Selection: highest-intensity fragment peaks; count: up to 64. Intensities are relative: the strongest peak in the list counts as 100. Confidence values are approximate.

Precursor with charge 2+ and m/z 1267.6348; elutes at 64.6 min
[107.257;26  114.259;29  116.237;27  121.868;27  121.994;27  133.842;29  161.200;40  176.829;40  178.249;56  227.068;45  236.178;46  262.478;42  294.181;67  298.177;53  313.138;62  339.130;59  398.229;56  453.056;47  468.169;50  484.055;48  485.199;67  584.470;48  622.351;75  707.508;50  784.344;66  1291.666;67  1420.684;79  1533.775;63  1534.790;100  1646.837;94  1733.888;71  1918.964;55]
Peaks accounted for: 294.181 y2 +FK, 622.351 y5 +QSI, 1291.666 y10, 1420.684 y11 +E, 1533.775 y12 +L, 1646.837 y13 +L, 1733.888 y14 +S, 1918.964 y16 +NA, 485.199 b5-H2O, 784.344 b8-NH3, 1534.790 y12 13C
Leading candidate: QSASEINASLLEYYTEIQSIFK (confidence 90%)
Mods: none
Monoisotopic mass: 2533.2588 Da
Share of listed intensity explained: 47%
Backbone bonds with an ion: 8 of 21
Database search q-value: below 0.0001
Measured neutral mass: 2533.255 Da
Residues whose order the peaks leave open: Q1-I6, N7-A8, Y13-I17, Q18-I20, F21-K22

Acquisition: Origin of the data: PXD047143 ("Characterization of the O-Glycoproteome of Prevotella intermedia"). Taxon: Prevotella intermedia ATCC 25611 = DSM 20706. Recorded for this sample: strain: ATCC 25611. The protease used was trypsin. Instrument for these spectra: Orbitrap Fusion Lumos.